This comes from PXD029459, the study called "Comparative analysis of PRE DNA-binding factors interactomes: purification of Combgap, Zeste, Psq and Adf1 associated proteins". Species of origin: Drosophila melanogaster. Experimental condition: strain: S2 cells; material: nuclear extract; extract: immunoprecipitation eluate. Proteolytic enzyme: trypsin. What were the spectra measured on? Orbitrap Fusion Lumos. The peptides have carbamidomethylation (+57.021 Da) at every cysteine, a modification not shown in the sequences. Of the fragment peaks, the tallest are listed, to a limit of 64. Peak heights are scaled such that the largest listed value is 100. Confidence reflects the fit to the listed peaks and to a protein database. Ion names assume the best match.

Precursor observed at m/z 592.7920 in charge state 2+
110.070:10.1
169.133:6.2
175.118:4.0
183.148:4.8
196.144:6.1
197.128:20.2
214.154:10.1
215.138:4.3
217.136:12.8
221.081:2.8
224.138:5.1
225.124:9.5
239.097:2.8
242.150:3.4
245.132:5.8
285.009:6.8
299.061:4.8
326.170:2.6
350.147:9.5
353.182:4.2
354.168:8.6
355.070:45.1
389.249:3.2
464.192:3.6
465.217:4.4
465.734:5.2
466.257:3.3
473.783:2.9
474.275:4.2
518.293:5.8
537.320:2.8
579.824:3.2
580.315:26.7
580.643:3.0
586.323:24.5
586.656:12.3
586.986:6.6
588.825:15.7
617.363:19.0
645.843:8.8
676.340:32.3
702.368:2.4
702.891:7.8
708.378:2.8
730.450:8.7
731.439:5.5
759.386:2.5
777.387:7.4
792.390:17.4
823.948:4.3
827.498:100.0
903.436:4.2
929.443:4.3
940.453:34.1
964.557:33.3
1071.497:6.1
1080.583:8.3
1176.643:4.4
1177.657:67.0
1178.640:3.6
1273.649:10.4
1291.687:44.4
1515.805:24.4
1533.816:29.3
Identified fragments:
175.12,y_1 +R
676.34,y_6
777.39,y_7 +T
940.45,y_8 +Y
1071.50,y_9 +M
245.13,b_2 +IM
759.39,y_7-H2O
217.14,a_2
Candidates, best first:
  IMYTPFEAGR (very likely, 90%)
Modifications: none | Precursor mass error: -0.1 ppm | Explained intensity: 13% | Backbone bonds with an ion: 5 of 9 | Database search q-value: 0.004 | Measured neutral mass: 1183.569 Da
Further peaks fit a co-eluting peptide: QLEINPDHPIVETLR (3+), giving b_2 242.15, y_3 389.25, y_4 518.29, y_5 617.36, y_6 730.45, y_7 827.50, y_8 964.56, y_10 1176.64